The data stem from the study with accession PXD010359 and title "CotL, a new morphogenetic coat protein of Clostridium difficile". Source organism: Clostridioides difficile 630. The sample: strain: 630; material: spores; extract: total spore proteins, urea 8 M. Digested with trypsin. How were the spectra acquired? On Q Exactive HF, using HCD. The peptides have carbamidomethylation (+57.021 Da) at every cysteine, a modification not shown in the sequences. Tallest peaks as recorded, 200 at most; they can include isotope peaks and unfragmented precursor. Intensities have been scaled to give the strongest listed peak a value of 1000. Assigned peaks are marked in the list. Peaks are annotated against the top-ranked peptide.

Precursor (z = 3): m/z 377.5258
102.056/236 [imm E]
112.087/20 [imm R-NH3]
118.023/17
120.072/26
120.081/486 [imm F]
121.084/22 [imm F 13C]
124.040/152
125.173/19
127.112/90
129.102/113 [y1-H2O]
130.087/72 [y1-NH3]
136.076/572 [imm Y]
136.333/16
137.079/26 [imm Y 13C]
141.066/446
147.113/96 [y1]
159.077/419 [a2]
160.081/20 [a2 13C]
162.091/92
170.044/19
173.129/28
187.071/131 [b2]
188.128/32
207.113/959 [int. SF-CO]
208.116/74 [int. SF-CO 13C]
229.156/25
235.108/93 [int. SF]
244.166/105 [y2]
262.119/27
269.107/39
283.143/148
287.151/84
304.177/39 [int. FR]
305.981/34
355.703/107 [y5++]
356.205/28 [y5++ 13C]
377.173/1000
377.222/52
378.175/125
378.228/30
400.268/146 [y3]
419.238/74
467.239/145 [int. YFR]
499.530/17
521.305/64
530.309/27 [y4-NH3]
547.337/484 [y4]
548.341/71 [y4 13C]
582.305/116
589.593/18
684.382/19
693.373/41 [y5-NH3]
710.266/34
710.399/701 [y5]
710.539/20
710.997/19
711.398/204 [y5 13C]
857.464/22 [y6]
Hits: {"GESFYFRPK": "almost certain, 99%"}
Precursor mass error: -0.1 ppm; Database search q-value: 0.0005; Observed mass: 1129.556 Da